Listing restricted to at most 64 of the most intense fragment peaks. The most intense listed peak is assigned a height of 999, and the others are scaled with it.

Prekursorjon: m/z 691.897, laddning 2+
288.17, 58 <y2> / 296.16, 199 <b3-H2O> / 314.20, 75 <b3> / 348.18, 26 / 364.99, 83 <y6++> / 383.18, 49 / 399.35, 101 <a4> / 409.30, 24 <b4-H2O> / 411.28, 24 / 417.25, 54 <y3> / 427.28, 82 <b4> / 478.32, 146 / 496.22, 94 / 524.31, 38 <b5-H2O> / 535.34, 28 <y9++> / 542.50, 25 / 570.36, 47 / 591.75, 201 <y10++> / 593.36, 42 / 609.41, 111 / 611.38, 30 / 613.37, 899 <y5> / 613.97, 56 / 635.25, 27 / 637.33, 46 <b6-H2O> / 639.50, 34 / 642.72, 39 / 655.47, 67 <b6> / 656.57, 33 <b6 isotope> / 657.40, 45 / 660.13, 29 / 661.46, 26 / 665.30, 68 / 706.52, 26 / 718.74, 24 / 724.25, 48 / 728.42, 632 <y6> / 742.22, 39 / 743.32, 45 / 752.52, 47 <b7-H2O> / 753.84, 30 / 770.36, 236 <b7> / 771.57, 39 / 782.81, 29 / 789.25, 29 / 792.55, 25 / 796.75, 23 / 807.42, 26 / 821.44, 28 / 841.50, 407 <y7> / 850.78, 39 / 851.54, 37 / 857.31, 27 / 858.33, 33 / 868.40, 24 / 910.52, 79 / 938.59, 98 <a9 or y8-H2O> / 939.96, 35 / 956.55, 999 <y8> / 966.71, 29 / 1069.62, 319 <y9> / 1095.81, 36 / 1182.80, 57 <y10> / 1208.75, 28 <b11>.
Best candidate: LSLLS(fo)LDPVELR 0.90
PTMs: formylation on S5 | Elemental formula: C62H107N15O20 | Calculated monoisotopic mass: 1381.7817 Da | Matched intensity: 74% | Backbone bonds with an ion: 9 of 11

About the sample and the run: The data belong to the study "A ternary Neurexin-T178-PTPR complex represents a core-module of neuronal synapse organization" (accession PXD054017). The study's record names Mus musculus and Rattus norvegicus. Recorded for this sample: material: brain membrane fraction; genotype: NRX3 knockout; treatment: affinity purification with anti-NRX3; method: Orbitrap Elite, CID top10. Protein cleavage by trypsin. The peptide ions were fragmented by CID. MS2 resolution: low (0.5 m/z tolerance).